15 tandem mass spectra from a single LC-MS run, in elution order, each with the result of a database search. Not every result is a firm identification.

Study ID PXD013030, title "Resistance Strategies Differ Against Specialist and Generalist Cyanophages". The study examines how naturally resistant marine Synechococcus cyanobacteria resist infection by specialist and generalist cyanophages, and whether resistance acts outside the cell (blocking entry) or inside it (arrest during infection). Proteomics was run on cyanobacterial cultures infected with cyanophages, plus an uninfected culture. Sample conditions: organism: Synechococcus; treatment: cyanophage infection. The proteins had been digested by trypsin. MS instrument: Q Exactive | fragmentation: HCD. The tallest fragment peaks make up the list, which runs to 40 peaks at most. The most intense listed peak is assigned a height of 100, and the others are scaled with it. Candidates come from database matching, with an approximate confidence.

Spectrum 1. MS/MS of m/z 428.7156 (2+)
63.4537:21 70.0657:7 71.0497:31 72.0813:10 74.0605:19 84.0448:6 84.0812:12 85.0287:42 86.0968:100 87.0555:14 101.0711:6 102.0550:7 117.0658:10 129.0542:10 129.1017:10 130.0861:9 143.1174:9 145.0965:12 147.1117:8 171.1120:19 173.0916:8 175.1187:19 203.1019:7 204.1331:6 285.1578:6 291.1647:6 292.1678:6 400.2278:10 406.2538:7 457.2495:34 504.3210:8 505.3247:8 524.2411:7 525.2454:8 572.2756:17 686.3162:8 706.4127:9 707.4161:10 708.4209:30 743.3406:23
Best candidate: LGNN[+0.9840]GPQR 99%
Peak assignments:
ion	m/z
immonium P	70.0657
immonium Q-17	84.0448
immonium L/I	86.0968
immonium N	87.0555
immonium Q	101.0711
a2	143.1174
b2	171.1120
y1	175.1187
b3	285.1578
y3	400.2278
y4	457.2495
y5	572.2756
y6	686.3162
y7	743.3406

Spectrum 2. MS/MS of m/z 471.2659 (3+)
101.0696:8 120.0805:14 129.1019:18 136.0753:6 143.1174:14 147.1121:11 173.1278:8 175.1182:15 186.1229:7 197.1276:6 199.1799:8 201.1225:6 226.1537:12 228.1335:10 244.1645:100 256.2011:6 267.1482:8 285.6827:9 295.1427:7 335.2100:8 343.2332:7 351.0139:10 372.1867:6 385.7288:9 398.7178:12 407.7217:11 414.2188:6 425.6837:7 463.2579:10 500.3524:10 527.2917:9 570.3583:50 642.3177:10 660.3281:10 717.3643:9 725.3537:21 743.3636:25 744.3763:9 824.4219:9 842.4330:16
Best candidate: GGQK[+57.0215]VDTVVGAVPK 35%; or [+57.0215]-GGQKVDTVVGAVPK 30%; or none of these 35%
Same sequence; the site is what is uncertain.
Peak assignments (best match):
ion	m/z
immonium Q	101.0696
y1-18	129.1019
y1	147.1121
TV-28 internal	173.1278
VP internal	197.1276
TV internal	201.1225
y2-18	226.1537
VGA internal	228.1335
y2	244.1645
y6(2+)	285.6827
y3	343.2332
b7(2+)	372.1867
b5	527.2917
y6	570.3583
b6	642.3177
b7-18	725.3537
b7	743.3636
b8-18	824.4219
b8	842.4330

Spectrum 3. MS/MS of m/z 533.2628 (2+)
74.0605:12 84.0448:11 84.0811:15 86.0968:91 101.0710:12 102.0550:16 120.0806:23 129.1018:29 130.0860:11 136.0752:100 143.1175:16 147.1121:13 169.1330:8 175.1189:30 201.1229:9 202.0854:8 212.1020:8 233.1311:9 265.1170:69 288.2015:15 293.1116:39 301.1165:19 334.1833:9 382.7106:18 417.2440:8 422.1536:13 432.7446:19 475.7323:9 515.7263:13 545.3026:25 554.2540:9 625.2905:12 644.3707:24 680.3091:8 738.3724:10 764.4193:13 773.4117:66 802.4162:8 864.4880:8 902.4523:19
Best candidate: YEEVQQ[+0.9840]LR 95%
Peak assignments:
ion	m/z
immonium E-18	84.0448
immonium L/I	86.0968
immonium Q	101.0710
immonium E	102.0550
immonium Y	136.0752
y1	175.1189
a2	265.1170
y2	288.2015
b2	293.1116
y3	417.2440
b3	422.1536
y4	545.3026
y5	644.3707
y6	773.4117
y7	902.4523

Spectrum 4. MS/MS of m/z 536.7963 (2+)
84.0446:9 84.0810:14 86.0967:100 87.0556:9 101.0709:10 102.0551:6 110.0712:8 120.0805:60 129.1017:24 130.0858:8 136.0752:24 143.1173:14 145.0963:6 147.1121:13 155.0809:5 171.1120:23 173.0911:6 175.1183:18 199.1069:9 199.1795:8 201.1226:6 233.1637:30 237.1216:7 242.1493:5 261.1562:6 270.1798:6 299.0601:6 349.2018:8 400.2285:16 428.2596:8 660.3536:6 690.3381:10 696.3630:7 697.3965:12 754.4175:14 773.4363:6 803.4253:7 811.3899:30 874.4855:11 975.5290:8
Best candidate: PTTLDDGLLK 95%
Peak assignments:
ion	m/z
immonium K-17	84.0810
immonium L/I	86.0967
y1-18	129.1017
y1-17	130.0858
y1	147.1121
a2	171.1120
b2	199.1069
y6	660.3536
y7	773.4363
y8	874.4855
y9	975.5290

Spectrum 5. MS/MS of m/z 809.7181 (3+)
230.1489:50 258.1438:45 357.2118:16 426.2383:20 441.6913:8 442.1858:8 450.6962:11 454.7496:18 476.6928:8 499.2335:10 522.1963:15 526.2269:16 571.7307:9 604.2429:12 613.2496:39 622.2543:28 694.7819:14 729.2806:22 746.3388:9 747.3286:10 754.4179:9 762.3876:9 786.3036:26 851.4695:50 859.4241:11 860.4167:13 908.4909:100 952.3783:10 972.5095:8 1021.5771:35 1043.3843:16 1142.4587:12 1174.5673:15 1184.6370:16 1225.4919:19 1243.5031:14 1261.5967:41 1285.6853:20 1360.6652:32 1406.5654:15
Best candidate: M[+15.9949]AAQVD[-18.0106]DGPC[+57.0215]VTYIGPGGSGHLVK 20%; or M[+15.9949]AAQVDD[-18.0106]GPC[+57.0215]VTYIGPGGSGHLVK 20%; or none of these 60%
Same sequence; the site is what is uncertain.
Peak assignments (best match):
ion	m/z
y9(2+)	426.2383
y10(2+)	454.7496
b5-18	499.2335
b7	729.2806
y8	754.4179
b8	786.3036
y9	851.4695
y10	908.4909
y11	1021.5771
b10	1043.3843
b11	1142.4587
y12	1184.6370
b12-18	1225.4919
b12	1243.5031
y13	1285.6853
b13	1406.5654

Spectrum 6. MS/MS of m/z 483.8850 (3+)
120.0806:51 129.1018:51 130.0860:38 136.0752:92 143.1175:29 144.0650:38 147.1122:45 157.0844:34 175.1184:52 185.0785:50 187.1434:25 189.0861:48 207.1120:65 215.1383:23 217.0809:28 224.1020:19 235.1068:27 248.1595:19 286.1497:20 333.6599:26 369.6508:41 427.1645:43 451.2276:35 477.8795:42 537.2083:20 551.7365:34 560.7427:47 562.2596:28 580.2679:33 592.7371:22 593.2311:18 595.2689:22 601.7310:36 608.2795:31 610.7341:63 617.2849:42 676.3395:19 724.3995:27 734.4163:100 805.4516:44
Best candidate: DTLVVGDDTFTTK and a calcium ion in place of two protons (+37.947 Da), position not fixed by the fragments 40%; or none of these 60%
Peak assignments:
ion	m/z
immonium F	120.0806
y1-18	129.1018
y1-17	130.0860
y1	147.1122
a2	189.0861
b2	217.0809
y2	248.1595
precursor-18(3+)	477.8795
y10-18(2+)	551.7365
y10(2+)	560.7427
y11-18(2+)	608.2795
y11(2+)	617.2849

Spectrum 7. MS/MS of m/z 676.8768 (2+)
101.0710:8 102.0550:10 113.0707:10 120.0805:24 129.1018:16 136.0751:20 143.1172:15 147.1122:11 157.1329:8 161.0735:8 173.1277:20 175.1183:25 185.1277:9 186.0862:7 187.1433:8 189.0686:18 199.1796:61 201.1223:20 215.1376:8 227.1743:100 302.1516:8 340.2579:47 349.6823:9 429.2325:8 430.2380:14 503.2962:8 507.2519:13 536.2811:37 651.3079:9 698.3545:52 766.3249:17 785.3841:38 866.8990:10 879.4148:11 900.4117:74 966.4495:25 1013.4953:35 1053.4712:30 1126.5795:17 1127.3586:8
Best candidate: LLLLN[+0.9840]SPGNPTGR 99%
Peak assignments:
ion	m/z
y1	175.1183
a2	199.1796
b2	227.1743
b3	340.2579
y7(2+)	349.6823
LLN[+0.9840]S internal	429.2325
y4	430.2380
y10(2+)	507.2519
y7	698.3545
y8	785.3841
y9	900.4117
y10	1013.4953
y11	1126.5795

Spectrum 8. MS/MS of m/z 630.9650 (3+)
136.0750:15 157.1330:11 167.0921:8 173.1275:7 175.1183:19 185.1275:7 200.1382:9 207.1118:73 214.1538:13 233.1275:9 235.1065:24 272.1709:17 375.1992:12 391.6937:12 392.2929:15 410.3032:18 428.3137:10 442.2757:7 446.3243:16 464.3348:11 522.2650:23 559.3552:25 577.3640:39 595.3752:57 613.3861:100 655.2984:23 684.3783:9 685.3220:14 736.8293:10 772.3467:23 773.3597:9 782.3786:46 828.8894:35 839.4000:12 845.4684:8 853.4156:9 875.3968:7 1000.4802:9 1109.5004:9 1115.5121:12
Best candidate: SFIAYH[+57.0215]DFAPYFAER 75%; or none of these 25%
Peak assignments:
ion	m/z
immonium Y	136.0750
IA-28 internal	157.1330
y1	175.1183
IA internal	185.1275
a2	207.1118
b2	235.1065
y3	375.1992
y6(2+)	391.6937
y4	522.2650
y10(2+)	655.2984
y5	685.3220
y11(2+)	736.8293
y12(2+)	772.3467
y6	782.3786
y13(2+)	828.8894
y7	853.4156
y8	1000.4802
b9	1109.5004
y9	1115.5121

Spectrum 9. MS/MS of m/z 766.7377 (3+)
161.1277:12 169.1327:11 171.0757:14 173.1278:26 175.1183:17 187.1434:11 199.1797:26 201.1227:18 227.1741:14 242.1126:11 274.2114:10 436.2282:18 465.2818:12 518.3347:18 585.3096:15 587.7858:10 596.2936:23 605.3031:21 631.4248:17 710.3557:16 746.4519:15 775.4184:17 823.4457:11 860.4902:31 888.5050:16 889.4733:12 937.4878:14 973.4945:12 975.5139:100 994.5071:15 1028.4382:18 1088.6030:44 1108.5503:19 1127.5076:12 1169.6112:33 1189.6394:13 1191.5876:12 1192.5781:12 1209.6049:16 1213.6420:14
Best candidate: EVYKALSIDAGTYVAGFSHLR at M+1 45%; or none of these 55%
Peak assignments:
ion	m/z
y1	175.1183
a2	201.1227
y17(2+)	889.4733

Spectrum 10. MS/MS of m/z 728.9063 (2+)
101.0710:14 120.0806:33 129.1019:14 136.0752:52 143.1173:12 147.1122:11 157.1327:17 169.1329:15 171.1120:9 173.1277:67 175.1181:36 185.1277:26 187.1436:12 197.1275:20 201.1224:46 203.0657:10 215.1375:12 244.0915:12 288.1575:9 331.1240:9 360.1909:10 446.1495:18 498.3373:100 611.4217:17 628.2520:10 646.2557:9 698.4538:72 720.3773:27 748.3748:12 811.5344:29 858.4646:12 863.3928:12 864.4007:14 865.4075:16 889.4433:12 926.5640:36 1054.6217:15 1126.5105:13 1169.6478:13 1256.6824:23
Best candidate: SLSDQDISIPLLR 99%
Peak assignments:
ion	m/z
immonium Q	101.0710
a2	173.1277
y1	175.1181
b2	201.1224
SD internal	203.0657
DQ internal	244.0915
b3	288.1575
SDQ internal	331.1240
SDQD internal	446.1495
y4	498.3373
y5	611.4217
b6-18	628.2520
y6	698.4538
y7	811.5344
y8	926.5640
y9	1054.6217
y10	1169.6478
y11	1256.6824

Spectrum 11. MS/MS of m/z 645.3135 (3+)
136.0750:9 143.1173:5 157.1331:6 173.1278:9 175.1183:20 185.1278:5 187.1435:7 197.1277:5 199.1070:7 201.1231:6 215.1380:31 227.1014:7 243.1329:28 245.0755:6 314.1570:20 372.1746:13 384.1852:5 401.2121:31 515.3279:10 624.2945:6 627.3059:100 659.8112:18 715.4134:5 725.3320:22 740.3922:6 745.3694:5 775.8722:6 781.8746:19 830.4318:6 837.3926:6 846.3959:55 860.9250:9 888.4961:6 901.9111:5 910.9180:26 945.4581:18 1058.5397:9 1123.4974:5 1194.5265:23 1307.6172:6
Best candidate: IEELMAAVDEAIPEPER and a sodium ion in place of a proton (+21.982 Da), position not fixed by the fragments 90%
Peak assignments:
ion	m/z
AI-28 internal	157.1331
y1	175.1183
AI internal	185.1278
PE-28 internal	199.1070
a2	215.1380
PE internal	227.1014
b2	243.1329
y5(2+)	314.1570
b3	372.1746
y3-17	384.1852
y3	401.2121
y11(2+)	624.2945
y5	627.3059
y12(2+)	659.8112
y13(2+)	725.3320
y6	740.3922
y14(2+)	781.8746
y15-18(2+)	837.3926
y15(2+)	846.3959
y16-18(2+)	901.9111
y16(2+)	910.9180
b10	1123.4974
b11	1194.5265
b12	1307.6172

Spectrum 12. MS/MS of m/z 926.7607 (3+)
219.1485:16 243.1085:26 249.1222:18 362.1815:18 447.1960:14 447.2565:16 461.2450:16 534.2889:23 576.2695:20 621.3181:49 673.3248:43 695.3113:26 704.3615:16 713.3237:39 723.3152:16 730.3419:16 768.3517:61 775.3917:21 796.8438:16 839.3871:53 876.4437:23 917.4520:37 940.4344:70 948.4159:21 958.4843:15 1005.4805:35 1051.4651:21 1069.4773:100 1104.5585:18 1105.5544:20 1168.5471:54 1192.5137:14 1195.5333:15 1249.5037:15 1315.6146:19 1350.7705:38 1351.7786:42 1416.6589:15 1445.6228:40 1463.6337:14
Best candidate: AGNFGPSVW[+31.9898]DEGLTFVETAM[+15.9949]SSGGSVK 90%
Peak assignments:
ion	m/z
b3	243.1085
TF internal	249.1222
b5	447.1960
y5	447.2565
y6	534.2889
y7	621.3181
b8-17	713.3237
b8	730.3419
y8	768.3517
y9-64	775.3917
y9	839.3871
y10-64	876.4437
y10	940.4344
b9	948.4159
y11-64	1005.4805
y11-18	1051.4651
y11	1069.4773
y12	1168.5471
b12	1249.5037
y13	1315.6146
y14	1416.6589
b14-18	1445.6228
b14	1463.6337

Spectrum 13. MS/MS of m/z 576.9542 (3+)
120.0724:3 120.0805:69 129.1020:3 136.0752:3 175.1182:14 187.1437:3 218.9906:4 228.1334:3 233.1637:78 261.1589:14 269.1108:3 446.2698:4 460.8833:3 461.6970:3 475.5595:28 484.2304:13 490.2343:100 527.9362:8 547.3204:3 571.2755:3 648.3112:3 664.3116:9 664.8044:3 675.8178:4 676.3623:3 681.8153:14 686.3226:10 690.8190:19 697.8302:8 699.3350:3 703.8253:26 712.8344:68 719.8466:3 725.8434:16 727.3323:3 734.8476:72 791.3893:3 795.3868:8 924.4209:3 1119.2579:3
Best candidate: FLPGEVTSAIETSLAR plus a calcium ion in place of two protons (+37.947 Da), site not determined 40%; or none of these 60%
Peak assignments:
ion	m/z
immonium F	120.0805
y1	175.1182
a2	233.1637
b2	261.1589
y4	446.2698
y14(3+)	490.2343
y5	547.3204
precursor-17(3+)	571.2755
y6	676.3623
y13(2+)	686.3226
y14-18(2+)	725.8434
y14(2+)	734.8476
y15(2+)	791.3893

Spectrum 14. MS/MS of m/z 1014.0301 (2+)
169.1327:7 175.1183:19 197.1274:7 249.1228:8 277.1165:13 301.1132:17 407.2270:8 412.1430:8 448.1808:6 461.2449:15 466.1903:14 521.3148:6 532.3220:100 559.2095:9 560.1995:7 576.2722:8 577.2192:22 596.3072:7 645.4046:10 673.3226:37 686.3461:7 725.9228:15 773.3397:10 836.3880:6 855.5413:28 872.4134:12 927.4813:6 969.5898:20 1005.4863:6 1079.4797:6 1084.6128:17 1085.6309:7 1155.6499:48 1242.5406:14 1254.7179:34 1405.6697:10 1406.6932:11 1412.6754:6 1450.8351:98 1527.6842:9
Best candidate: FEN[+0.9840]GQPVVADNPIIPFIR 65%; or FENGQ[+0.9840]PVVADNPIIPFIR 30%
Same sequence; the site is what is uncertain.
Peak assignments (best match):
ion	m/z
PV-28 internal	169.1327
y1	175.1183
PV internal	197.1274
a2	249.1228
b2	277.1165
N[+0.9840]GQ internal	301.1132
y4	532.3220
b5-18	559.2095
b5-17	560.1995
b5	577.2192
y5	645.4046
y13(2+)	725.9228
b7	773.3397
y7	855.5413
b8	872.4134
y8	969.5898
y9	1084.6128
y10	1155.6499
y11	1254.7179
y13	1450.8351

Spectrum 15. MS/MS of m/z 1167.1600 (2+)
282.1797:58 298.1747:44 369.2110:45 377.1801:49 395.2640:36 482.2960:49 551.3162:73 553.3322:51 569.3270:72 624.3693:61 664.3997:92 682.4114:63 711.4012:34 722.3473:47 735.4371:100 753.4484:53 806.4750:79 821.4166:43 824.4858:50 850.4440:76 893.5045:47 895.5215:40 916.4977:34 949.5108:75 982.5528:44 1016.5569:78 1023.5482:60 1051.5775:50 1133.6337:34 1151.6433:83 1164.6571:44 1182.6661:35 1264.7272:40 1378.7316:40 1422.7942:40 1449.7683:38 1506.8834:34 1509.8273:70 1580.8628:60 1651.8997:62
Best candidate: TVSPLALAASSAIKPVTFNYVAL 90%
Peak assignments:
ion	m/z
PLA internal	282.1797
SPL internal	298.1747
SPLA internal	369.2110
NYV internal	377.1801
PLAL internal	395.2640
b6-18	551.3162
b6	569.3270
b7-18	664.3997
b7	682.4114
PVTFNY internal	722.3473
b8-18	735.4371
b8	753.4484
b9-18	806.4750
b9	824.4858
b10-18	893.5045
b20(2+)	1016.5569
y9	1023.5482
b12-18	1051.5775
y10-18	1133.6337
y10	1151.6433
b13-18	1164.6571
b13	1182.6661
y11	1264.7272
y13	1422.7942
b16	1506.8834
y14	1509.8273
y15	1580.8628
y16	1651.8997